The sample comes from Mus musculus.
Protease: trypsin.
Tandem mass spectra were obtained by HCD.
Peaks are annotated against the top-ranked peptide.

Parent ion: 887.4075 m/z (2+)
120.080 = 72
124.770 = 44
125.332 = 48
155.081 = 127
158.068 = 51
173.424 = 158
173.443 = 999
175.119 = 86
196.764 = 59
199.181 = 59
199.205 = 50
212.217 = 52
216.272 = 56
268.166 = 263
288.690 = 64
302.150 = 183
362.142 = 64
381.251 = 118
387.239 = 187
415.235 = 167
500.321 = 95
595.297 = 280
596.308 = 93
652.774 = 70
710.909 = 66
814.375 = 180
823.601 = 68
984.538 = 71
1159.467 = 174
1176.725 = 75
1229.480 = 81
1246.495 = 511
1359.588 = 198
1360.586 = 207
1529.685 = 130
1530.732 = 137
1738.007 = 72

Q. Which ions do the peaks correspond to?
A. 175.119 y1+ +R | 595.297 y4+ +WFS | 1159.467 y9+ | 1246.495 y10+ +S | 1359.588 y11+ +I | 1529.685 y13+ +GL | 302.150 b3+ +FPG | 415.235 b4+ +L | 1229.480 y10-NH3+ | 387.239 a4+ | 268.166 internal PGL | 381.251 internal PGLI | 120.080 imm. F | 1360.586 y11+ iso1

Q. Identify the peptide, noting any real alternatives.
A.
1) FPGLISGC(+57.02)TMDWFSR - 0.99

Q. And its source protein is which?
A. Dynein axonemal heavy chain 8 (Dnah8, Q91XQ0), residues 3207 to 3221.

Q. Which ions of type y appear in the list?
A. y1, y4, y9, y10, y11 and y13.